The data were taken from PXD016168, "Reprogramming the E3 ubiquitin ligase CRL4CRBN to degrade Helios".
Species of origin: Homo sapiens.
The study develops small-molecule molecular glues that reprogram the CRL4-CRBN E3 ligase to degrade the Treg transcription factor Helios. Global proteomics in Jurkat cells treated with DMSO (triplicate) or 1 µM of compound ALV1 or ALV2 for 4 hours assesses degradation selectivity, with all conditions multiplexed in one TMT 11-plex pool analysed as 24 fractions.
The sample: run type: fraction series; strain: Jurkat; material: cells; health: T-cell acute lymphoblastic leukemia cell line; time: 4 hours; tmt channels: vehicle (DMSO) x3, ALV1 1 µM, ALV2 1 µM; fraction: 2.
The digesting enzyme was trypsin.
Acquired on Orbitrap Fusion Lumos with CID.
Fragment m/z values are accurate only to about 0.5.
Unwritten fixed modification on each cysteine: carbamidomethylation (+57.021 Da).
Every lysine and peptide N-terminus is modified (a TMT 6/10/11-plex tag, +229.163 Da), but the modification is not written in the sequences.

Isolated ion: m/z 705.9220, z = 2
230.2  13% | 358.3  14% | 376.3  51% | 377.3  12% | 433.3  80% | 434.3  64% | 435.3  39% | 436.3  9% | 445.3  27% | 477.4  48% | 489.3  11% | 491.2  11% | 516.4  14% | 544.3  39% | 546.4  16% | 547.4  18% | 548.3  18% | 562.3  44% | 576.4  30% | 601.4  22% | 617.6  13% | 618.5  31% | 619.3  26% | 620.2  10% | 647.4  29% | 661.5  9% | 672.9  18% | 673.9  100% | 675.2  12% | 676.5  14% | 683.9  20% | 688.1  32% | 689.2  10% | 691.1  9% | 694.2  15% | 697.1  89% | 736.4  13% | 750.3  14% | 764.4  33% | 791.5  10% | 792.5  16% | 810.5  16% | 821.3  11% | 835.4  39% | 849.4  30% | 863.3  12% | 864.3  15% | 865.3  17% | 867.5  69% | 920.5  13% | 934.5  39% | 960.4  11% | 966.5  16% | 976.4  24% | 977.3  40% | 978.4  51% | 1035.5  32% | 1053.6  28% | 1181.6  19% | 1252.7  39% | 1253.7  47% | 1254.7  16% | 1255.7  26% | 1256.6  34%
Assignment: GASVGYAVTK (99%)
Modified residues: only the fixed ones
Theoretical neutral mass: 1409.8284 Da
Mass error: +0.7 ppm
Matched intensity: 38%
Species: Homo sapiens
Precursor neutral mass: 1409.829 Da
Termini: one end was not made by the enzyme
Residues whose order the peaks leave open: G1-A2
Peaks accounted for:
230.2  13% ? | 358.3  14% b2 | 376.3  51% y1 | 377.3  12% y1 M+1 | 433.3  80% ? | 434.3  64% ? | 435.3  39% ? | 436.3  9% ? | 445.3  27% b3 | 477.4  48% y2 | 489.3  11% ? | 491.2  11% ? | 516.4  14% a4 | 544.3  39% b4 | 546.4  16% ? | 547.4  18% ? | 548.3  18% ? | 562.3  44% ? | 576.4  30% y3 | 601.4  22% b5 | 617.6  13% ? | 618.5  31% ? | 619.3  26% ? | 620.2  10% ? | 647.4  29% y4 | 661.5  9% ? | 672.9  18% ? | 673.9  100% ? | 675.2  12% ? | 676.5  14% ? | 683.9  20% ? | 688.1  32% ? | 689.2  10% ? | 691.1  9% ? | 694.2  15% ? | 697.1  89% parent-H2O^2+ | 736.4  13% ? | 750.3  14% ? | 764.4  33% b6 | 791.5  10% ? | 792.5  16% y5-H2O | 810.5  16% y5 | 821.3  11% ? | 835.4  39% b7 | 849.4  30% ? | 863.3  12% ? | 864.3  15% ? | 865.3  17% ? | 867.5  69% y6 | 920.5  13% ? | 934.5  39% b8 | 960.4  11% ? | 966.5  16% y7 | 976.4  24% ? | 977.3  40% ? | 978.4  51% ? | 1035.5  32% b9 | 1053.6  28% y8 | 1181.6  19% ? | 1252.7  39% ? | 1253.7  47% ? | 1254.7  16% ? | 1255.7  26% ? | 1256.6  34% ?